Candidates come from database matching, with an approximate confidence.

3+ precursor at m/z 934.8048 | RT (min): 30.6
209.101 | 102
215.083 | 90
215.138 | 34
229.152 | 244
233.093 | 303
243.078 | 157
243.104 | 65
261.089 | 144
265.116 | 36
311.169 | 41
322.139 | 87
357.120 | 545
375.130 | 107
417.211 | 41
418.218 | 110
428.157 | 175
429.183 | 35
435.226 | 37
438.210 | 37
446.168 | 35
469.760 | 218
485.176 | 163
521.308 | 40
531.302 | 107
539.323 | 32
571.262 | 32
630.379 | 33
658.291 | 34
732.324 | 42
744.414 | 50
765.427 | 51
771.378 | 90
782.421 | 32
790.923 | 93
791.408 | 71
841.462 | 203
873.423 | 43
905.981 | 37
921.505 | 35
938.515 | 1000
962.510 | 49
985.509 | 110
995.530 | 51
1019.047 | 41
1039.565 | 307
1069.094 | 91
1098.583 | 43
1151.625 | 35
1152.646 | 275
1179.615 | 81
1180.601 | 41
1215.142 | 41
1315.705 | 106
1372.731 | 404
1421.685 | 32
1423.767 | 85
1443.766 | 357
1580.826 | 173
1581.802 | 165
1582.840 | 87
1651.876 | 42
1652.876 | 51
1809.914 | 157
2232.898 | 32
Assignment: EMNAGYTLISAAHAGYLTPPNVIWGR
Est. probability: 99%
PTMs: none
Molecular formula: C127H192N34O36S
Theoretical neutral mass: 2801.3959 Da
Mass error: -1.2 ppm
Neutral mass: 2801.393 Da
Order taken from the database: E1-M2, G5-I9, S10-A11, N21-V22, W24-R26
Fragment ions:
  938.515 y8
  357.120 b3-H2O
  1372.731 y12
  1443.766 y13
  1039.565 y9
  233.093 a2
  1152.646 y10
  469.760 y8^2
  841.462 y7
  428.157 b4-H2O
  1580.826 y14
  485.176 b5-H2O
  243.078 b2-H2O
  1809.914 y17
  261.089 b2
  418.218 y3
  375.130 b3
  531.302 y4
  1315.705 y11
  209.101 AH internal
  790.923 y14^2
  322.139 GYT internal
  1652.876 y15 M+1
  744.414 y6
  873.423 b17-H2O^2
  1651.876 y15
  311.169 PNV internal
  521.308 PPNVI internal
  265.116 YT internal
  429.183 HAGY internal
  446.168 b4
  215.138 TL internal

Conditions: The proteins were cleaved with trypsin. Note that fragmentation was by HCD.